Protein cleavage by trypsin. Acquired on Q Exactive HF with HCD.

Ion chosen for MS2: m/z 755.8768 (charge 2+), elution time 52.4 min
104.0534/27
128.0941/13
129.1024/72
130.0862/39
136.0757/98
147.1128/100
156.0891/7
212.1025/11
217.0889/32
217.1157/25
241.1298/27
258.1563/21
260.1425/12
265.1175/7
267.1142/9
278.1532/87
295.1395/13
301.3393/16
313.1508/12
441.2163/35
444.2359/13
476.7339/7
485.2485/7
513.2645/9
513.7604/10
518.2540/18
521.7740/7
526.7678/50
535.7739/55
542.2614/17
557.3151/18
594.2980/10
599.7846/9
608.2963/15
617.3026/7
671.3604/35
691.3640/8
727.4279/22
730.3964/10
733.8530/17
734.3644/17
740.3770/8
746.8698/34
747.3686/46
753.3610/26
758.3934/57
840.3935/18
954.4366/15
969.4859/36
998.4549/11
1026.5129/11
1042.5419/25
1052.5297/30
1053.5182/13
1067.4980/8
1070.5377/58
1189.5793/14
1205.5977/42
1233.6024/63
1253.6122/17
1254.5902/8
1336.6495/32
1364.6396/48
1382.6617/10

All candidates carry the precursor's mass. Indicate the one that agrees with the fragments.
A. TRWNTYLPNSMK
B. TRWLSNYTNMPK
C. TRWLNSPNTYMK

Candidate C: TRWLNSPNTYMK. Matched fragment ions of the b and y series: 9 for A, 10 for B and 20 for C.

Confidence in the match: 99%
Fragment ions: {"104.05": "Imm-M", "129.10": "y1-H2O", "130.09": "y1-NH3", "136.08": "Imm-Y", "147.11": "y1", "212.10": "int(PN)", "241.13": "b2-NH3", "258.16": "b2", "260.14": "y2-H2O", "265.12": "int(TY)", "278.15": "y2", "295.14": "int(PNT-H2O)", "313.15": "int(PNT)", "441.22": "y3", "444.24": "b3", "476.73": "b8-NH3++", "485.25": "b8++", "526.77": "b9-H2O++", "535.77": "b9++", "542.26": "y4", "557.32": "b4", "608.30": "b10-H2O++", "617.30": "b10++", "671.36": "b5", "730.40": "a6", "740.38": "b6-H2O", "746.87": "prec-H2O++", "747.37": "prec-NH3++", "753.36": "y6", "758.39": "b6", "840.39": "y7", "954.44": "y8", "969.49": "b8", "1042.54": "a9", "1052.53": "b9-H2O", "1053.52": "b9-NH3", "1070.54": "b9", "1205.60": "a10", "1233.60": "b10", "1253.61": "y10", "1336.65": "a11", "1364.64": "b11"}